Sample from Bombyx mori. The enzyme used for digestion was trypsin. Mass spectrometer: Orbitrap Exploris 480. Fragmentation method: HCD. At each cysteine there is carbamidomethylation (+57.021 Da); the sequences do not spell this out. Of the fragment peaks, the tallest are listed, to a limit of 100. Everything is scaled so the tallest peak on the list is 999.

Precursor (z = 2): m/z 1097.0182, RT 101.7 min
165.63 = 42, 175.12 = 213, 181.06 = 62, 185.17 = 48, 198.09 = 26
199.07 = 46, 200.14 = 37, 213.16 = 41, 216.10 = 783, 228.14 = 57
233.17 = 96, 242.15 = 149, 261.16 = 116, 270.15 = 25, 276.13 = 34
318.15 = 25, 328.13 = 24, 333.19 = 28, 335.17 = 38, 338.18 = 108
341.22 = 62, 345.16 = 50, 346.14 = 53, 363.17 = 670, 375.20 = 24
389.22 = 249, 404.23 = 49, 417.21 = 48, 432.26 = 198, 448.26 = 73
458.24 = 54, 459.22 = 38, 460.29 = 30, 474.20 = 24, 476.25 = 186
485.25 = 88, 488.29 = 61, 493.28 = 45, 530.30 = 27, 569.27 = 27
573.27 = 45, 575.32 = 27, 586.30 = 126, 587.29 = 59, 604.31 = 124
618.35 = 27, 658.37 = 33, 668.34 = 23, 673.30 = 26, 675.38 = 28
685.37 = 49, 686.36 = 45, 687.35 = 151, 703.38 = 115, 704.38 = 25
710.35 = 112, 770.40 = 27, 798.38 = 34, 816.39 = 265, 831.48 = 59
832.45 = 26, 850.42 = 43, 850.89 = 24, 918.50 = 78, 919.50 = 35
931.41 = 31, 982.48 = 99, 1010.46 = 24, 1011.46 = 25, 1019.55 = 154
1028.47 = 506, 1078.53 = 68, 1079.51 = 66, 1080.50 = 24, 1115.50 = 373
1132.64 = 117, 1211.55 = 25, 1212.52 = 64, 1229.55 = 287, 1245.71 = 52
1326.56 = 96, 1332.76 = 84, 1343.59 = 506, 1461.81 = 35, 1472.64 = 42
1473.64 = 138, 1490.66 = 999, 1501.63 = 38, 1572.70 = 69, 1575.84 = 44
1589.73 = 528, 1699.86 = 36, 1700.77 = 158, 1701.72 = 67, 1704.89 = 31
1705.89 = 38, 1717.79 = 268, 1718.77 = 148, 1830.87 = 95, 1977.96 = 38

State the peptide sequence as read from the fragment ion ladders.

Precursor record: m/z 1097.0182 | charge 2+ | neutral mass 2192.022 Da.

The y series goes from the C-terminus, and its starting value is water plus a proton (19.018):
y1 175.12: +156.10 = R
y2 338.18: +163.06 = Y
y3 485.25: +147.07 = F
y4 586.30: +101.05 = T
y5 687.35: +101.05 = T
y6 816.39: +129.04 = E
y8 1028.47: +212.08 = a gap, perhaps D + P
y9 1115.50: +87.03 = S
y10 1229.55: +114.05 = N
y11 1343.59: +114.04 = N
y12 1490.66: +147.07 = F
y13 1589.73: +99.07 = V
y14 1717.79: +128.06 = Q
y15 1830.87: +113.08 = L/I
y16 1977.96: +147.09 = F
Whole peptide (MH+) minus the last y ion: 215.07 = residues not identified by this step

b series from the N-terminal end, starting value H+ (1.007):
b2 216.10: +215.09 = a gap, perhaps N + T, or Q + S
b3 363.17: +147.07 = F
b4 476.25: +113.08 = L/I
b5 604.31: +128.06 = Q
b6 703.38: +99.07 = V
b 1078.53: +375.15 = residues not identified by this step

From these steps alone: <gap 215.09>FLQVFNNS<gap 212.08>ETTFYR. Read L as L or I.

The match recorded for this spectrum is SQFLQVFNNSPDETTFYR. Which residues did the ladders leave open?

- SQ: calculated 215.091, observed 215.09
- PD: calculated 212.080, observed 212.08
Total: 2192.017 Da calculated, 2192.022 Da from the precursor.

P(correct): 99%
Matched peaks: y1 at 175.12; b2-H2O at 198.09; b2-NH3 at 199.07; int(QV-CO) at 200.14; b2 at 216.10; int(QV) at 228.14; int(FL-CO) at 233.17; int(LQ) at 242.15; int(FL) at 261.16; int(QF) at 276.13; a3 at 335.17; y2 at 338.18; int(LQV) at 341.22; b3-H2O at 345.16; b3-NH3 at 346.14; b3 at 363.17; int(QVF) at 375.20; int(QFL) at 389.22; a4 at 448.26; b4-H2O at 458.24; b4-NH3 at 459.22; b4 at 476.25; y3 at 485.25; int(FLQV) at 488.29; y4-NH3 at 569.27; y4 at 586.30; b5-NH3 at 587.29; b5 at 604.31; b6-H2O at 685.37; b6-NH3 at 686.36; y5 at 687.35; b6 at 703.38; y6-H2O at 798.38; y6 at 816.39; b7-H2O at 832.45; y14-NH3 2+ at 850.89; y8-H2O at 1010.46; y8-H2O isotope at 1011.46; y8 at 1028.47; b9 at 1078.53; y9 at 1115.50; y10-NH3 at 1212.52; y10 at 1229.55; y11-NH3 at 1326.56; y11 at 1343.59; y12-H2O at 1472.64; y12-NH3 at 1473.64; y12 at 1490.66; y13-NH3 at 1572.70; y13 at 1589.73; y14-NH3 at 1700.77; y14 at 1717.79; y15 at 1830.87; y16 at 1977.96